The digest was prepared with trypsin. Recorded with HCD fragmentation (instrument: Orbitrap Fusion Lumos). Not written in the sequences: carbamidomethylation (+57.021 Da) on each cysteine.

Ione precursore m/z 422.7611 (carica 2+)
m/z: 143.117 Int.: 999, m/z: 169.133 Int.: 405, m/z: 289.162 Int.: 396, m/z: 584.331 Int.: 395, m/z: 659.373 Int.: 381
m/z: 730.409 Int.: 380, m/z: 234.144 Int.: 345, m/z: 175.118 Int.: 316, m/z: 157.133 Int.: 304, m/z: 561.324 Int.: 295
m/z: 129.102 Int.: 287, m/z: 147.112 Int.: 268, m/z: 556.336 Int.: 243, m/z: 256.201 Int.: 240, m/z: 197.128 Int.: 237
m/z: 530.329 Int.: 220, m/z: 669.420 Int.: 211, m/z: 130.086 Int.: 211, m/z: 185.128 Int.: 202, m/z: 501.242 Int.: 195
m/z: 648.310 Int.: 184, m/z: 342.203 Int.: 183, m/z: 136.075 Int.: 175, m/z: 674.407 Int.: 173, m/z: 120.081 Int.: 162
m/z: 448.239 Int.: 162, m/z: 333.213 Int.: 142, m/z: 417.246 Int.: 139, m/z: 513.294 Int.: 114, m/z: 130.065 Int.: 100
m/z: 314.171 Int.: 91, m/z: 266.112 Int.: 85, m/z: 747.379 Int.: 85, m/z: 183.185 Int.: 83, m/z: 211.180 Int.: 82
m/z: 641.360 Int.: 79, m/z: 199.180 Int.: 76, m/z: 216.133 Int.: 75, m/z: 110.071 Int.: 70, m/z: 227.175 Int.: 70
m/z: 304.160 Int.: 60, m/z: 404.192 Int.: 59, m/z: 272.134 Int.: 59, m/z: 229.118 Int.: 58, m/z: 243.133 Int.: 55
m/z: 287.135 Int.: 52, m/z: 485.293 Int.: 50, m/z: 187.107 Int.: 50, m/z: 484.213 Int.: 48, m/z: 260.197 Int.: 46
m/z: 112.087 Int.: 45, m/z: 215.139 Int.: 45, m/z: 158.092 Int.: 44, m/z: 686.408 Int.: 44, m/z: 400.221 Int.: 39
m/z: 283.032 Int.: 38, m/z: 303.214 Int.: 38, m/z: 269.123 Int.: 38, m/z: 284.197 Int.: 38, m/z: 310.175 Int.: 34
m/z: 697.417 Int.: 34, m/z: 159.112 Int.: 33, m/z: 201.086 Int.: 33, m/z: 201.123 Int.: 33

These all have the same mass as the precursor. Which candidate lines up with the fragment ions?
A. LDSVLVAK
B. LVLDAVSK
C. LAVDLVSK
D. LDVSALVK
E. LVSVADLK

Result: C, LAVDLVSK. Matching the b and y ions to the spectrum gives 2 for A, 3 for B, 6 for C, 2 for D and 2 for E.

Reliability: 95%
Ions assigned: 129.102: y1-H2O; 130.086: y1-NH3; 147.112: y1; 157.133: a2; 185.128: b2; 215.139: y4-NH3^2; 216.133: y2-H2O; 234.144: y2; 256.201: a3; 284.197: b3; 333.213: y3; 561.324: y5